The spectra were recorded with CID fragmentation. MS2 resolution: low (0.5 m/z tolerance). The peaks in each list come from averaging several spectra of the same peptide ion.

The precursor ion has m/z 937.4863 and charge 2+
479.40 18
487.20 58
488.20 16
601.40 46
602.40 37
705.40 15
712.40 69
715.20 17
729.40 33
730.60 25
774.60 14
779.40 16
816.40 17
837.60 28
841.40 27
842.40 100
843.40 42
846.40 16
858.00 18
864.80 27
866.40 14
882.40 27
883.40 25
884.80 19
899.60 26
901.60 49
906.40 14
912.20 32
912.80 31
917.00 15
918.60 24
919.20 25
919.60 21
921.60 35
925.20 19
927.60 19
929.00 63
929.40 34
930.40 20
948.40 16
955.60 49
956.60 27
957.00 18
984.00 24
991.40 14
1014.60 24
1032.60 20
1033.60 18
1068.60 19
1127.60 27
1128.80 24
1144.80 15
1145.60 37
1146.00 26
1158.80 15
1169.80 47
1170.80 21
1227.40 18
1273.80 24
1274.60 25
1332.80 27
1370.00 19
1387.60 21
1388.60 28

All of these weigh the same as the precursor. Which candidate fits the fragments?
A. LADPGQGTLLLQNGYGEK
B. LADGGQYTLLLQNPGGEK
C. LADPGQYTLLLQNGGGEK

Option: B; peptide: LADGGQYTLLLQNPGGEK.

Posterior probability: 99%
What each peak is:
* 487.20 = y5
* 488.20 = y5 13C
* 601.40 = y6
* 705.40 = b7
* 729.40 = y7
* 842.40 = y8
* 843.40 = y8 13C
* 929.40 = parent-17^2+
* 955.60 = y9
* 956.60 = y9 13C
* 1014.60 = b10-18
* 1032.60 = b10
* 1068.60 = y10
* 1127.60 = b11-18
* 1145.60 = b11
* 1169.80 = y11
* 1170.80 = y11 13C
* 1273.80 = b12
* 1332.80 = y12
* 1387.60 = b13